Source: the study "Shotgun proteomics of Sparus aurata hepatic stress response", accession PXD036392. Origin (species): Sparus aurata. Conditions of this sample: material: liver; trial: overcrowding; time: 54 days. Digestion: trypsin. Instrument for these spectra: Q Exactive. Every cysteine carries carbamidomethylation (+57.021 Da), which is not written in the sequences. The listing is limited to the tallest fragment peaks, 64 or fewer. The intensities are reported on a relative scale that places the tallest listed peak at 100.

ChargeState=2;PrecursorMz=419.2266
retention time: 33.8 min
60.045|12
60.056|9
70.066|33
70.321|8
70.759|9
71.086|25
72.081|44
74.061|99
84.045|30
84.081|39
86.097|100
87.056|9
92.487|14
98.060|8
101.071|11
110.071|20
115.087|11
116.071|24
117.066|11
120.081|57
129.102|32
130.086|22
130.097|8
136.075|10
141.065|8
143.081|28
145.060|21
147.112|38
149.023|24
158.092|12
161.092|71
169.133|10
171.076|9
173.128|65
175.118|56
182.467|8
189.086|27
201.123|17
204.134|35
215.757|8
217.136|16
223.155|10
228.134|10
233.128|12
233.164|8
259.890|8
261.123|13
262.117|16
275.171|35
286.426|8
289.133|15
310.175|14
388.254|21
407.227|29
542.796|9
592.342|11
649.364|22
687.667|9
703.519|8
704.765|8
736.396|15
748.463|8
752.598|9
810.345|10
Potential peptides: {"TSGGFLAGK": "almost certain"}
Formula: C37H60N10O12
Mass error: -0.7 ppm
Bonds covered: 7 of 8
Observed mass: 836.439 Da
Order not fixed by the main ion series: G4-F5
Assignments: imm S 60.045, a(1) 74.061, imm K-NH3 84.081, imm L/I 86.097, internal SG-CO 117.066, imm F 120.081, y(1)-H2O 129.102, y(1)-NH3 130.086, internal SG 145.060, y(1) 147.112, a(2) 161.092, b(2)-H2O 171.076, b(2) 189.086, y(2) 204.134, internal GGF 262.117, y(3) 275.171, y(4) 388.254, y(6) 592.342, y(7) 649.364, y(8) 736.396